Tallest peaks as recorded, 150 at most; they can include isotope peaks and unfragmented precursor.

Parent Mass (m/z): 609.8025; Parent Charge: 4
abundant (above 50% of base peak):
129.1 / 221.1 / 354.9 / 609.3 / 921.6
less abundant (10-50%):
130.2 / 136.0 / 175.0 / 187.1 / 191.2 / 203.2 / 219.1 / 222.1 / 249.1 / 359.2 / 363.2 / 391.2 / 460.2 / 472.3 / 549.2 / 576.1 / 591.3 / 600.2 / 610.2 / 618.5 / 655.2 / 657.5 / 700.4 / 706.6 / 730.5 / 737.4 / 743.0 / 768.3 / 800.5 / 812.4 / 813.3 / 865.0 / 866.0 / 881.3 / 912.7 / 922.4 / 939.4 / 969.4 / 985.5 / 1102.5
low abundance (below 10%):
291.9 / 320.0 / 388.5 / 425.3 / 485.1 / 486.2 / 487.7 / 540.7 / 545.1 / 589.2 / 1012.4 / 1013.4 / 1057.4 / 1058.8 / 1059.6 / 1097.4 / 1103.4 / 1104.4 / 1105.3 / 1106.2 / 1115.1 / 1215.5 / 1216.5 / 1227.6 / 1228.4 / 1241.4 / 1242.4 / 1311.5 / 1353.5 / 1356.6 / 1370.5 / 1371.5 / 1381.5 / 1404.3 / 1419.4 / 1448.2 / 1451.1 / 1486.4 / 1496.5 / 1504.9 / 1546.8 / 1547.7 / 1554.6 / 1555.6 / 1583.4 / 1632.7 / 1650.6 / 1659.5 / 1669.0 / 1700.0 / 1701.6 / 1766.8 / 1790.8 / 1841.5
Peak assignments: 175.0 y1 +R, 359.2 y3 +AL, 472.3 y4 +L, 600.2 y5 +Q, 737.4 y6 +H, 969.4 y8 +CE, 485.1 y8(2+), 1097.4 y9 +K, 549.2 y9(2+), 743.0 y12(2+) +EEE, 800.5 y13(2+) +D, 865.0 y14(2+) +E, 921.6 y15(2+) +I, 985.5 y16(2+) +K, 657.5 y16(3+), 1058.8 y17(2+) +F, 706.6 y17(3+), 249.1 b2 +TF, 320.0 b3 +A, 354.9 b6(2+) +FKI, 221.1 a2
Call: TFAFKIEDEEEKCEHQLALR - very high
Chemical formula: C107H166N28O35S
Intensity explained: 43%
Backbone bonds with an ion: 14 of 19
Protein match: Nucleoplasmin (XELAEV_18020197mg, A0A974D7D2)
Location: 29-48
Species: Xenopus laevis
Observed mass: 2435.181 Da

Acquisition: The specimen is from Xenopus laevis. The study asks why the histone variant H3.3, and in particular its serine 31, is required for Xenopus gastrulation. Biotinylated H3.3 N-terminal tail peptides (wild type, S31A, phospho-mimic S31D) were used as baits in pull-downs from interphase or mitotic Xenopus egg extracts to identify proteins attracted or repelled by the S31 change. Protein cleavage by trypsin. The fragmentation method was HCD, and the measurements were made on Orbitrap Fusion. Fragment m/z values are accurate only to about 0.5.